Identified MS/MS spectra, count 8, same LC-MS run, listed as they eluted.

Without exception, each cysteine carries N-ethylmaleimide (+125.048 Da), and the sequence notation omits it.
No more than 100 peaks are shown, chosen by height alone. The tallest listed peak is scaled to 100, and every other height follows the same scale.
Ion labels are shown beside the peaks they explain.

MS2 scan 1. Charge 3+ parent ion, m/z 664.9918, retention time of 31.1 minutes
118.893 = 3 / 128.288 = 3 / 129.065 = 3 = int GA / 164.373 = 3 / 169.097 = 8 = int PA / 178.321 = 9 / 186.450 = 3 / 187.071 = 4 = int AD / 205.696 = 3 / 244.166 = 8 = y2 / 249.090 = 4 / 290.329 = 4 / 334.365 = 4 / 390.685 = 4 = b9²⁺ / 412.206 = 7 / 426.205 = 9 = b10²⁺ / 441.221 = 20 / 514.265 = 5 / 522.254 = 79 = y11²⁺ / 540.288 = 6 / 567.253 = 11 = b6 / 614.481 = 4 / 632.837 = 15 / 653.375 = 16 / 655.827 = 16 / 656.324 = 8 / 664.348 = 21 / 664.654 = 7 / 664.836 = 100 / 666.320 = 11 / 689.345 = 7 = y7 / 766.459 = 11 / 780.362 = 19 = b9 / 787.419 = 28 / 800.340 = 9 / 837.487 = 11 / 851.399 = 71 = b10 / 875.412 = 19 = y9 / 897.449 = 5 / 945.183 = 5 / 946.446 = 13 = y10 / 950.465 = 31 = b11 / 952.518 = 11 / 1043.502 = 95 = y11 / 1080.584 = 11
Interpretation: ATHADAVGGAVPAGETDAASPK
Certainty: 0.90
Order taken from the database: A1-A6, V7-G9, G14-E15, T16-S20, P21-K22

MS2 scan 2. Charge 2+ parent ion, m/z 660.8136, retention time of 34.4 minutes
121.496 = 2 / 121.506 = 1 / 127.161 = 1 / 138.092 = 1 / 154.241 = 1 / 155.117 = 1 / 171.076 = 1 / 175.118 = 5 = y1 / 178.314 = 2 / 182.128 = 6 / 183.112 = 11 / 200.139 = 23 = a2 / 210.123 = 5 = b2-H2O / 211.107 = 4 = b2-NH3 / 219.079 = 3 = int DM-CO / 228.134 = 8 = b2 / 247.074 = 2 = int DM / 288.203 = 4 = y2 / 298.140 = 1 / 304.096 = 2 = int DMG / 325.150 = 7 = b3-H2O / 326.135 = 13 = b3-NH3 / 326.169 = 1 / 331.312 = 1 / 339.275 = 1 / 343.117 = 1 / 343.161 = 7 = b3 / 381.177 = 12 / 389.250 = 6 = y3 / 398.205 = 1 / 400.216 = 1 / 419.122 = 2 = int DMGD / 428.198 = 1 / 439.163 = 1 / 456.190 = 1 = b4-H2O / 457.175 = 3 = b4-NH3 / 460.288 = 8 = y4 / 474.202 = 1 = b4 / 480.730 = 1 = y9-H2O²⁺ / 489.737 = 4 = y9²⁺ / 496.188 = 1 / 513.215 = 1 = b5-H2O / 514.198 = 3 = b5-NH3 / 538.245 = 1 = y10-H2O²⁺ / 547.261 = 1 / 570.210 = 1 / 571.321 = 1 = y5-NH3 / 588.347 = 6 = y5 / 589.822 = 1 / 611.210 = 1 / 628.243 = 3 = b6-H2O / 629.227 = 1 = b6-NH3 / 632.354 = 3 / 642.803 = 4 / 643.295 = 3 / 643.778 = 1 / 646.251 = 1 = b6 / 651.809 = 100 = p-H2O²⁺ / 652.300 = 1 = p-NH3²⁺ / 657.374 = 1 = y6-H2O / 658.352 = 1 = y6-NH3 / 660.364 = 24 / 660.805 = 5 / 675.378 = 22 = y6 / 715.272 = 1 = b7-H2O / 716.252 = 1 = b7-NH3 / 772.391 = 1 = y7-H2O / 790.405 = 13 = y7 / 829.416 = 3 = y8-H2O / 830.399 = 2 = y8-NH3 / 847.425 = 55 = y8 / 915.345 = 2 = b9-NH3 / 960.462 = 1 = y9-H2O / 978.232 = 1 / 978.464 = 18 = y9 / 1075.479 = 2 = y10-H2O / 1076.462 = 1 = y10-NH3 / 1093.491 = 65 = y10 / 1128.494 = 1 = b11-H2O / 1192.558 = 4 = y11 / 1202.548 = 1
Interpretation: QVDMGDSQATLR
Certainty: 0.99
From protein: Mitochondrial protein Pet127-domain containing protein (FGENESH: predicted gene_5.397, A0A0K3CIE5) | Order taken from the database: none

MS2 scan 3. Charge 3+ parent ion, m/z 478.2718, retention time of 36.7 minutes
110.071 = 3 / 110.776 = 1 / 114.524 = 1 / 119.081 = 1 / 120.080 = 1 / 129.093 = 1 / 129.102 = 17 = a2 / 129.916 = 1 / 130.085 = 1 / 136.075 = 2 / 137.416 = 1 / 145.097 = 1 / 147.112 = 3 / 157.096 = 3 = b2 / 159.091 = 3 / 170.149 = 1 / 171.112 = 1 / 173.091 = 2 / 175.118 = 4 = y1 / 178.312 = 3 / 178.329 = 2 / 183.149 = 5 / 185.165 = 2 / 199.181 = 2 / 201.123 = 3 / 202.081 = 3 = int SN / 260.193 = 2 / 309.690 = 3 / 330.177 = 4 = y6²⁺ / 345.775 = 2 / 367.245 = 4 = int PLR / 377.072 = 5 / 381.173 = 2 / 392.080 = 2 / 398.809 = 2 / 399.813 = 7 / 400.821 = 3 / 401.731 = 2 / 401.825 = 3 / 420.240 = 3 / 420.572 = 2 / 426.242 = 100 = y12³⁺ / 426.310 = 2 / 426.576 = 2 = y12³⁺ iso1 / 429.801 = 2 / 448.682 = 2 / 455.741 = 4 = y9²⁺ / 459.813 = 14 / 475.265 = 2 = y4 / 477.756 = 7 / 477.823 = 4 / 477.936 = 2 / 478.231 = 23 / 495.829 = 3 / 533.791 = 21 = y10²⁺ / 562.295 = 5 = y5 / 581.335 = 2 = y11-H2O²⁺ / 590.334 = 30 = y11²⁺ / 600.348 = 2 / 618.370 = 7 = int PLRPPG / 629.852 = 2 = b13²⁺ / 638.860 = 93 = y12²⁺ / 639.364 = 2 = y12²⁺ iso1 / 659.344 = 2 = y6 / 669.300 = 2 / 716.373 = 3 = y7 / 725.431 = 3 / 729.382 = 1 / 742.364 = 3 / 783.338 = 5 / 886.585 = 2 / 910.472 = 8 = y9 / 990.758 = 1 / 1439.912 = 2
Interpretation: GVPLRPPGPSNSVR
Certainty: 0.99
Order taken from the database: G1-V2, N11-V13

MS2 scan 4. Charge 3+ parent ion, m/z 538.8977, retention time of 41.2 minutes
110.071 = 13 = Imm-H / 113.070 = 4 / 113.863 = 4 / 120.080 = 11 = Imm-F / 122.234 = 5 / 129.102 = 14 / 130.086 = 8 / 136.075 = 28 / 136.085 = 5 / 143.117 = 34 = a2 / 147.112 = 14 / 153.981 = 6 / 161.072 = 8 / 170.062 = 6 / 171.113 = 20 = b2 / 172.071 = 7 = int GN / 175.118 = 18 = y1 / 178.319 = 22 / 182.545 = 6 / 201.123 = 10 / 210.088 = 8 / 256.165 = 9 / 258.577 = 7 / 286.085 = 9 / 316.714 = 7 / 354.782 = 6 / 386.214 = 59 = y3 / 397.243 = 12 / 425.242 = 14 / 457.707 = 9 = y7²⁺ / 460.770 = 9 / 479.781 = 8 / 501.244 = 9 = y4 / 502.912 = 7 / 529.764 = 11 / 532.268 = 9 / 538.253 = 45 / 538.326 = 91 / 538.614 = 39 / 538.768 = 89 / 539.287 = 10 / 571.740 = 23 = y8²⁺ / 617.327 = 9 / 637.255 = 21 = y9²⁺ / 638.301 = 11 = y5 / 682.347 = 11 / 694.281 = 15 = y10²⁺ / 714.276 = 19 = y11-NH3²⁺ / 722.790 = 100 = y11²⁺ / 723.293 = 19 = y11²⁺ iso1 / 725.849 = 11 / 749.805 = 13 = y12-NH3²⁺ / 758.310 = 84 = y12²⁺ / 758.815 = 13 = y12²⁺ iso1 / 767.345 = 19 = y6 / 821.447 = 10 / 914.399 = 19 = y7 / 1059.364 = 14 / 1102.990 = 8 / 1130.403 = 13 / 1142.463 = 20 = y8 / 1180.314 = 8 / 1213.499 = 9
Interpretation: VAGNMCFEHDPNR
Certainty: 0.99
From protein: GTP binding protein (AAT19DRAFT_13351, A0A2T0AE97) | Order taken from the database: P11-N12

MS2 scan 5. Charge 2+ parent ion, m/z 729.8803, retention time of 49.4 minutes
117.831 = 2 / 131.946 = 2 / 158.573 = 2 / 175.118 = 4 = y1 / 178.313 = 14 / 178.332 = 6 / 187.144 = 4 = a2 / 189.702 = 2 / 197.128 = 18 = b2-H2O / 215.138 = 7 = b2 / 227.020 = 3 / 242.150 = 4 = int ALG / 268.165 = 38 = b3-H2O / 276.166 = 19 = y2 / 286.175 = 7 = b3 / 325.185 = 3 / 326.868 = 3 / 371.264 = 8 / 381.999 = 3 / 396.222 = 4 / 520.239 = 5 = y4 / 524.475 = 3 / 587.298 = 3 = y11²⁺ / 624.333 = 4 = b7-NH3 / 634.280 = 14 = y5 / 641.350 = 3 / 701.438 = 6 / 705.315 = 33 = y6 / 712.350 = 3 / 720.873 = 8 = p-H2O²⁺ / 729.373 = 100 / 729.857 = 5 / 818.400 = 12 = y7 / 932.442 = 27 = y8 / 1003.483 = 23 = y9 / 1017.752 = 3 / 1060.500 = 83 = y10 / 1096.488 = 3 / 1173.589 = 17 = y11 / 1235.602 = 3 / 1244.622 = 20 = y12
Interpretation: LTALGANLANEDTR
Certainty: 0.99
Order taken from the database: L1-T2, E11-D12

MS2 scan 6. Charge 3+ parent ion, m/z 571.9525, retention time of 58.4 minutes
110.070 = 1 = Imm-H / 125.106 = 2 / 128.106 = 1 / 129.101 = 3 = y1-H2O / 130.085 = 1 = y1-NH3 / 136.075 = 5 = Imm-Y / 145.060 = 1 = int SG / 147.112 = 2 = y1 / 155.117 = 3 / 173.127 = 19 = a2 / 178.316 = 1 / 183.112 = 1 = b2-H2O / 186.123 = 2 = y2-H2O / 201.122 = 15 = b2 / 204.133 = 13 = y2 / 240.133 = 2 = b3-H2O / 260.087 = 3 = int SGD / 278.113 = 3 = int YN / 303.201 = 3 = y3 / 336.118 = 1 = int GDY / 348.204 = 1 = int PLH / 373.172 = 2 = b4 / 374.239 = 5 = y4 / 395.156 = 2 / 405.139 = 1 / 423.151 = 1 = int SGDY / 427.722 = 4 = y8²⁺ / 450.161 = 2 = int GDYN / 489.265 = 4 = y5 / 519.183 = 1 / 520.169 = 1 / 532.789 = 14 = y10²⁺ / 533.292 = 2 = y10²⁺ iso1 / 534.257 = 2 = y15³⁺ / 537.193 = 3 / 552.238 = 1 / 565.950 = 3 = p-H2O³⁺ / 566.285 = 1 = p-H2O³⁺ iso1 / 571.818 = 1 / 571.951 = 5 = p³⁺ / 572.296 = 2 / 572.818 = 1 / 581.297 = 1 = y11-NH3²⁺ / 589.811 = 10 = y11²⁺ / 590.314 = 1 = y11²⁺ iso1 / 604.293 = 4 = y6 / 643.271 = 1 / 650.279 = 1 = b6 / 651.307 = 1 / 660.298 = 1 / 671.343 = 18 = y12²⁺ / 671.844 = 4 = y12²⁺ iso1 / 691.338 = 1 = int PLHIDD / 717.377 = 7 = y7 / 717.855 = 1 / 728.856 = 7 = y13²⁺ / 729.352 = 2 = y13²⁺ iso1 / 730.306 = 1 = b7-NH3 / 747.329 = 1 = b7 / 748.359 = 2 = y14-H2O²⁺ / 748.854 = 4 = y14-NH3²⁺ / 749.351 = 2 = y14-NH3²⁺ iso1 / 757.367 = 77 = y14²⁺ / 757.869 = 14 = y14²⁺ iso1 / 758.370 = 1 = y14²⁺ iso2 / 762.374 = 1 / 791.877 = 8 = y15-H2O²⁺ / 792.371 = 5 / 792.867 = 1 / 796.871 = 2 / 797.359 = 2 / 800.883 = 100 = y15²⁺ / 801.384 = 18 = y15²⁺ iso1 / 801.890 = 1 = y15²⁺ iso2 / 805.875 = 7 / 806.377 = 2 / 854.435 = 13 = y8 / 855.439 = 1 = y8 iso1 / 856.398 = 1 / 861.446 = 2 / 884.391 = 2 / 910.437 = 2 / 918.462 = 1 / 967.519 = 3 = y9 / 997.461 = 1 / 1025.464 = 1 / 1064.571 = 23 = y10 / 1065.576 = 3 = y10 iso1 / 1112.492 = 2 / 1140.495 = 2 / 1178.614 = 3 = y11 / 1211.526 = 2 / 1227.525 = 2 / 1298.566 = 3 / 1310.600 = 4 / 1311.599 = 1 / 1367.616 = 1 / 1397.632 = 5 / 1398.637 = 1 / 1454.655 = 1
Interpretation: LSGDYNPLHIDDAVGK
Certainty: 0.99
Order taken from the database: none

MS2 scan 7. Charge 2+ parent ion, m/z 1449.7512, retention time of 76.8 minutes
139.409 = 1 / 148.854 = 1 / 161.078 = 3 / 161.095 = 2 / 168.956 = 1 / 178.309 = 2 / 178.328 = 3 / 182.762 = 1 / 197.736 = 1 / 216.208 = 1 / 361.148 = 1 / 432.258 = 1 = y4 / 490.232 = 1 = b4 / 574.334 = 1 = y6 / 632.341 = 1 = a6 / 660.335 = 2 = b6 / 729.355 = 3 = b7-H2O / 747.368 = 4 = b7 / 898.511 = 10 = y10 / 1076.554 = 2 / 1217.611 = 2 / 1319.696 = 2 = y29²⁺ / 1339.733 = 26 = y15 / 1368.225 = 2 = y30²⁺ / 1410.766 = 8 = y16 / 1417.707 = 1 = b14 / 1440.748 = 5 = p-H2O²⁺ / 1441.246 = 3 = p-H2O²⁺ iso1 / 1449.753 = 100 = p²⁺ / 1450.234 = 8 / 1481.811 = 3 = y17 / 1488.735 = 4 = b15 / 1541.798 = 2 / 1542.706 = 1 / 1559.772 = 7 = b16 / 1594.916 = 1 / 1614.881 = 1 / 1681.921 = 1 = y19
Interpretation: YPQTGLSPSTNASLAAPGSSLPGGLAAGLSR
Certainty: 0.90
Order taken from the database: Q3-T4, G5-L6, P8-A12, S13-L14, P17-L21, P22-L25, G28-R31

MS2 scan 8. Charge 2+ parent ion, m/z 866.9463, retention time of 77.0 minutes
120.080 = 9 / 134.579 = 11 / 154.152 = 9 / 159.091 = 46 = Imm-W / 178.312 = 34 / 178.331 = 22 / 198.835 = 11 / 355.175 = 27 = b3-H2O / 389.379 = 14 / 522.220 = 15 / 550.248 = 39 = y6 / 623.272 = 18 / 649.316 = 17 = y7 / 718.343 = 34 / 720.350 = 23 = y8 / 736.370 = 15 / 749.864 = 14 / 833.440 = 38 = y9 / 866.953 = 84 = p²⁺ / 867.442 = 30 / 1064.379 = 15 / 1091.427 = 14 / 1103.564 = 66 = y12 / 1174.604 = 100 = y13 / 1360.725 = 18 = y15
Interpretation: VSWSVAGNVLAVSSGDGK
Certainty: 0.90
Order taken from the database: V1-W3, S4-V5, G7-V9, S13-K18

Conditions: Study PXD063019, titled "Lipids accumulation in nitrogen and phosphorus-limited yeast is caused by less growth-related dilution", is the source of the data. Species listed for the study: Yarrowia lipolytica and Rhodotorula toruloides. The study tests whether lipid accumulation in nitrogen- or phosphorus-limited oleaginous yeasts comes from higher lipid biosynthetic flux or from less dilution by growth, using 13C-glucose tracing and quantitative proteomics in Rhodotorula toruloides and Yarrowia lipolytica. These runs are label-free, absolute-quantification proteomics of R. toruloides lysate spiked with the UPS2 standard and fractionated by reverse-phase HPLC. Conditions of this sample: strain: IFO0880; material: cells; method: label-free data-dependent acquisition, Orbitrap Fusion Lumos. The protease used was trypsin. Fragmentation | HCD.